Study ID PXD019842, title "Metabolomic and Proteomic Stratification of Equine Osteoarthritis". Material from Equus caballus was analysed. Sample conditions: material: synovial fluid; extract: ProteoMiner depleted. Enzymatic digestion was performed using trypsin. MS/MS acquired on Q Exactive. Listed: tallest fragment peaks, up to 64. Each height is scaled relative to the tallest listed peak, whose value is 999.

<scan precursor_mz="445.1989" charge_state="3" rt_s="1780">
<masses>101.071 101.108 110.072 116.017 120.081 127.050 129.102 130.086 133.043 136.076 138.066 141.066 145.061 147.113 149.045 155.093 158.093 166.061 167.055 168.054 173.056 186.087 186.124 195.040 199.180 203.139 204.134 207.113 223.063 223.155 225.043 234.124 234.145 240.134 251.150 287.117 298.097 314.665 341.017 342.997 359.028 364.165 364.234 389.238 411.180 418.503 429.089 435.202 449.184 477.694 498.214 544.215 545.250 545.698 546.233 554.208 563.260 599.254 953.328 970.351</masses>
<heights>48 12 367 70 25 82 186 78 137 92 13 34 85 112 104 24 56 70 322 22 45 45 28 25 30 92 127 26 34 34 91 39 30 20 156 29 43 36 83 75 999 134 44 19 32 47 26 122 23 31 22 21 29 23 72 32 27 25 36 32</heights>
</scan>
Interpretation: ILHC[+57.0215]SC[+57.0215]QAC[+57.0215]GK
Confidence: near certain
Elemental formula: C52H88N18O17S3
Share of listed intensity explained: 35%
Backbone bonds with an ion: 7 of 10
Protein match: Neuroblastoma suppressor of tumorigenicity 1 (NBL1, A0A9L0S7A9)
Residues: 327-337
Organism: Equus caballus
Order taken from the database: C4-C6
What each peak is: 101.07 = imm(Q) | 101.11 = imm(K) | 110.07 = imm(H) | 129.10 = y1-H2O+ | 130.09 = y1-NH3+ | 133.04 = imm(C(cam)) | 147.11 = y1+ | 186.12 = y2-H2O+ | 199.18 = a2+ | 204.13 = y2+ | 364.17 = y3+ | 364.23 = b3+ | 411.18 = int(LHC[+57.0215]) | 435.20 = y4+ | 498.21 = int(LHC[+57.0215]S) | 545.70 = y9-NH3++ | 546.23 = y5-NH3+ | 554.21 = y9++ | 563.26 = y5+ | 953.33 = y8-NH3+ | 970.35 = y8+